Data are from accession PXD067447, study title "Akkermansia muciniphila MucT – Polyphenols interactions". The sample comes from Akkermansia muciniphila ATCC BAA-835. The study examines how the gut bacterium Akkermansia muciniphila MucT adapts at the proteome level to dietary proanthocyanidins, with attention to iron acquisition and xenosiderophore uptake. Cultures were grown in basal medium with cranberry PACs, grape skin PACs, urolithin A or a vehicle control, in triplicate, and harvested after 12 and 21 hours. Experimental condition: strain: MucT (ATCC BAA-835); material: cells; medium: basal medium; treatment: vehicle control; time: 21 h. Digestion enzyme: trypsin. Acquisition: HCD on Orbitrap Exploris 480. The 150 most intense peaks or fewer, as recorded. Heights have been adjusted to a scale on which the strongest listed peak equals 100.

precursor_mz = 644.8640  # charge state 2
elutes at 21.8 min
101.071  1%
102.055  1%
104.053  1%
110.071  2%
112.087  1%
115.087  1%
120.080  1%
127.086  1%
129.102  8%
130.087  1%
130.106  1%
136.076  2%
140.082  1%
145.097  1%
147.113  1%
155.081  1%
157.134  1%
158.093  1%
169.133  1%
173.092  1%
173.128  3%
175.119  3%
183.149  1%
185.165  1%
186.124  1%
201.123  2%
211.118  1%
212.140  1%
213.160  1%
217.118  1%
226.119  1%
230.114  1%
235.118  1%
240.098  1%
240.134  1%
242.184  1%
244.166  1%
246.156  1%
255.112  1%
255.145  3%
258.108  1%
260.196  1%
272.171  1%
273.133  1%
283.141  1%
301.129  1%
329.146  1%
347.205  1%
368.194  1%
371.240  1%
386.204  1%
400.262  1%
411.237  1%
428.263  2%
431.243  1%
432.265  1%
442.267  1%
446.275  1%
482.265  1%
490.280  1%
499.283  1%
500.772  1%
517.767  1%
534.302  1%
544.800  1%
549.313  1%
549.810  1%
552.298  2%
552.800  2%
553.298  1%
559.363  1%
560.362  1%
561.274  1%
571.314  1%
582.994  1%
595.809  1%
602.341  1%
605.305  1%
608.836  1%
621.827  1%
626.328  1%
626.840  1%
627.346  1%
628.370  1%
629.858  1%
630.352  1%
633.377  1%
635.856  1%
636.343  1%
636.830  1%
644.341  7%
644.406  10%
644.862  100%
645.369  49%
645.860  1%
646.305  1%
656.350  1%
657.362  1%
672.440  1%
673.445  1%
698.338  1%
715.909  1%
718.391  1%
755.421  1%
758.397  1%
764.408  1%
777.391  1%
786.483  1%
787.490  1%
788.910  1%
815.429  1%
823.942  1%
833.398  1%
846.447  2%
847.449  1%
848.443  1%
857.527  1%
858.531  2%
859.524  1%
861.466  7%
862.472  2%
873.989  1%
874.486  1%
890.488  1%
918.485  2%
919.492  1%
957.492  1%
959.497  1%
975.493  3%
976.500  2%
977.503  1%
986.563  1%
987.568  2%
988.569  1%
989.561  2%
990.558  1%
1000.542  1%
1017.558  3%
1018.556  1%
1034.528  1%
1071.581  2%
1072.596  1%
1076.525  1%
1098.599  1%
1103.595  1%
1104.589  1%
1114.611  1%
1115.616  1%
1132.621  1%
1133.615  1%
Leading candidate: SIARPMVYVPR
Posterior probability: 99%
Close rivals: none close
Modified residues: none
Molecular formula: C58H97N17O14S
Theoretical neutral mass: 1287.7122 Da
Matched intensity: 65%
Bonds covered: 8 of 10
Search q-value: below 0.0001
Neutral mass: 1287.713 Da
Annotated peaks: Imm-M (104.053) | Imm-R-NH3 (112.087) | Imm-Y (136.076) | y1-NH3 (158.093) | a2 (173.128) | y1 (175.119) | b2 (201.123) | a3 (244.166) | y2-NH3 (255.145) | y2 (272.171) | y3 (371.240) | b4-NH3 (411.237) | b4 (428.263) | b9-NH3++ (500.772) | y4 (534.302) | y9++ (544.800) | y5 (633.377) | precursor-H2O++ (635.856) | precursor-NH3++ (636.343) | precursor++ (644.862) | precursor++ isotope (645.369) | b6 (656.350) | b7 (755.421) | y6 (764.408) | y7 (861.466) | y7 isotope (862.472) | a8 (890.488) | b8 (918.485) | b8 isotope (919.492) | a9 (989.561) | a9 isotope (990.558) | b9 (1017.558) | b9 isotope (1018.556) | y9-NH3 (1071.581) | b10 (1114.611)
Further peaks fit a co-eluting peptide: ATQEANILVTAR, 2+, precursor 643.86. Ions: b2 (173.092) | y2 (246.156) | y3 (347.205) | y4 (446.275) | y6 (672.440) | y7 (786.483) | y9 (986.563)